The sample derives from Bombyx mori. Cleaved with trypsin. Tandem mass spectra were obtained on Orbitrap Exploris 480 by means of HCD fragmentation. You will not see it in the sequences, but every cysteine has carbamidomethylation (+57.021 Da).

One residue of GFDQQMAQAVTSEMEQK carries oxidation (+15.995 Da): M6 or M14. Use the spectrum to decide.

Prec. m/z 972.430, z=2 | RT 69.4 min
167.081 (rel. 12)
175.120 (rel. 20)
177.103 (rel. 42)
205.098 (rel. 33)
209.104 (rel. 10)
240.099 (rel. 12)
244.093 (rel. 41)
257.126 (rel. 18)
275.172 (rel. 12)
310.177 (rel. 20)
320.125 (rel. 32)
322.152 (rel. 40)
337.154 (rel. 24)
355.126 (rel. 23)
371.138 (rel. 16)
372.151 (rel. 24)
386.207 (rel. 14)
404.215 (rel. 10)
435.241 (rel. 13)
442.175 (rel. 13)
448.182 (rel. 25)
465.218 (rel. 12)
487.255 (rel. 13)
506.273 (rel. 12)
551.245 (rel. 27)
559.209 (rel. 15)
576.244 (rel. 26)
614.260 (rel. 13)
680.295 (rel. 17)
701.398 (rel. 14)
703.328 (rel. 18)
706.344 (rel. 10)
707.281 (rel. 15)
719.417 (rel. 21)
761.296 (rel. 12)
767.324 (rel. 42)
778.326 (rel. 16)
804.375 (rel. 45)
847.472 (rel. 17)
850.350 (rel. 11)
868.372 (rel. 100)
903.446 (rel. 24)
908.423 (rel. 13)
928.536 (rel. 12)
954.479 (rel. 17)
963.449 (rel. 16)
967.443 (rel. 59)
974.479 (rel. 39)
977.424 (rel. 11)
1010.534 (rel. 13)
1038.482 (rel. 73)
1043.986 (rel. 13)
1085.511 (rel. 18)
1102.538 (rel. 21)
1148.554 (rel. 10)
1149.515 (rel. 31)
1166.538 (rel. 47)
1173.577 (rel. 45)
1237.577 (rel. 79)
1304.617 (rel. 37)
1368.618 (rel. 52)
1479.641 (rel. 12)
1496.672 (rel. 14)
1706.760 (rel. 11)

M14 carries the modification: GFDQQMAQAVTSEM(ox)EQK. y7 at 868.372, y9 at 1038.482 and y11 at 1237.577 will fit M14 but will not fit M6.

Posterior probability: 99%
Identified fragments:
- 275.172: y2
- 404.215: y3
- 551.245: y4
- 680.295: y5
- 767.324: y6
- 868.372: y7
- 967.443: y8
- 1038.482: y9
- 1166.538: y10
- 1237.577: y11
- 1368.618: y12
- 1496.672: y13
- 205.098: b2
- 320.125: b3
- 448.182: b4
- 576.244: b5
- 707.281: b6
- 778.326: b7
- 977.424: b9
- 386.207: y3-H2O
- 487.255: y4-CH4SO
- 703.328: y6-CH4SO
- 804.375: y7-CH4SO
- 903.446: y8-CH4SO
- 974.479: y9-CH4SO
- 1102.538: y10-CH4SO
- 1149.515: y10-NH3
- 1173.577: y11-CH4SO
- 1304.617: y12-CH4SO
- 1479.641: y13-NH3
- 559.209: b5-NH3
- 761.296: b7-NH3
- 177.103: a2
- 244.093: int. DQ
- 257.126: int. QQ
- 372.151: int. DQQ